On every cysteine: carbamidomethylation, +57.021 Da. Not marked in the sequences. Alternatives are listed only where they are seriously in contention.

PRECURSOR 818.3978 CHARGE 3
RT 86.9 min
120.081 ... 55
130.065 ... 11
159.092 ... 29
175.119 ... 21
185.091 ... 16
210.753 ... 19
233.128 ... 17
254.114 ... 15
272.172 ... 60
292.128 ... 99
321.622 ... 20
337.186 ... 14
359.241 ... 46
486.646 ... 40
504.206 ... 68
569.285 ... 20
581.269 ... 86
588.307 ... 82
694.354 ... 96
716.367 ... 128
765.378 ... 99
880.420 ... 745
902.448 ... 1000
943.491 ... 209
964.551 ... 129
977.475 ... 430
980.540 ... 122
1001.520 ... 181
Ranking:
1. (+27.99)-NLSTHLADPWSTTVWQNDLAR [85%]
Modified residues: formylation on the N-terminus; Molecular formula: C108H161N31O35; Calculated monoisotopic mass: 2452.1771 Da; Precursor mass error: -2.3 ppm; Backbone bonds with an ion: 10 of 20; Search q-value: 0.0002; Source protein: Chlorophyll a-b binding protein, chloroplastic (LhcI-1, Q75VZ0); Species: Chlamydomonas reinhardtii
Ion assignments: 159.092 = imm(W), 175.119 = y_1, 359.241 = y_3, 581.269 = b_5, 588.307 = y_5, 694.354 = b_6, 716.367 = y_6, 880.420 = b_8, 902.448 = y_7, 977.475 = b_9, 1001.520 = y_8

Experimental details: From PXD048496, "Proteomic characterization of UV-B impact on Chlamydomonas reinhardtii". Organism: Chlamydomonas reinhardtii. Sample details: material: cells, membrane-enriched pellet; treatment: control (UV-B blocked); time: 16 h; medium: High Salt Medium. The protease here was trypsin. The mass spectrometer was Q Exactive HF.